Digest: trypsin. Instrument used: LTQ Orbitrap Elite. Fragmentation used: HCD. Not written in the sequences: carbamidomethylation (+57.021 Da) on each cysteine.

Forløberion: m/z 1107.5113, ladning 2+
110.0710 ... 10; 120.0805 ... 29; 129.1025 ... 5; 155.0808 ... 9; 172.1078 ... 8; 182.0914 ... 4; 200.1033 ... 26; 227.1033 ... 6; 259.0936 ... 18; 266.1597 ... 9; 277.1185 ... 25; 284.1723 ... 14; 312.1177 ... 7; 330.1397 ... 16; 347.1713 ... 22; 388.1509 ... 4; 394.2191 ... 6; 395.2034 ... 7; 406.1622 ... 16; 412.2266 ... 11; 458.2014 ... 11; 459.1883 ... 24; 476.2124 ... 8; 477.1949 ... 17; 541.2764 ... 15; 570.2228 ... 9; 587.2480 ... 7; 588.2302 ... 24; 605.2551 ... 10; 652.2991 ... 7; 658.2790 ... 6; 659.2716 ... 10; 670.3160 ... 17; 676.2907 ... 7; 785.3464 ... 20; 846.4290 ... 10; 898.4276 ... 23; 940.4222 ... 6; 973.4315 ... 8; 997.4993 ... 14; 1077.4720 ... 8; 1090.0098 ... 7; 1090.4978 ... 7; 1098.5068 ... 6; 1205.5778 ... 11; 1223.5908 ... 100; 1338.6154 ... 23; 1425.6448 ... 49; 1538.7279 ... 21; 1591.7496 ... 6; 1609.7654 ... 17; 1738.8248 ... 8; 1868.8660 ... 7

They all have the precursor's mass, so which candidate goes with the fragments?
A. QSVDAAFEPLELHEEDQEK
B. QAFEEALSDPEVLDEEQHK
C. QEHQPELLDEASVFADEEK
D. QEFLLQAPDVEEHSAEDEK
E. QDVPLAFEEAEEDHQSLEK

B

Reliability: confident, 99%
Fragment assignments: imm(H) 110.0710, imm(F) 120.0805, y1-18 129.1025, a2 172.1078, b2-18 182.0914, b2 200.1033, int(PE) 227.1033, int(EE) 259.0936, y2-18 266.1597, int(FE) 277.1185, y2 284.1723, b3-17 330.1397, b3 347.1713, int(FEE-18) 388.1509, y3-18 394.2191, y3-17 395.2034, int(FEE) 406.1622, y3 412.2266, b4-18 458.2014, b4-17 459.1883, b4 476.2124, int(AFEE) 477.1949, y4 541.2764, b5-18 587.2480, b5-17 588.2302, b5 605.2551, y5-18 652.2991, b6-18 658.2790, b6-17 659.2716, y5 670.3160, b6 676.2907, y6 785.3464, y7 898.4276, b9-18 973.4315, y8 997.4993, parent-18^2 1098.5068, y10-18 1205.5778, y10 1223.5908, y11 1338.6154, y12 1425.6448, y13 1538.7279, y14-18 1591.7496, y14 1609.7654, y15 1738.8248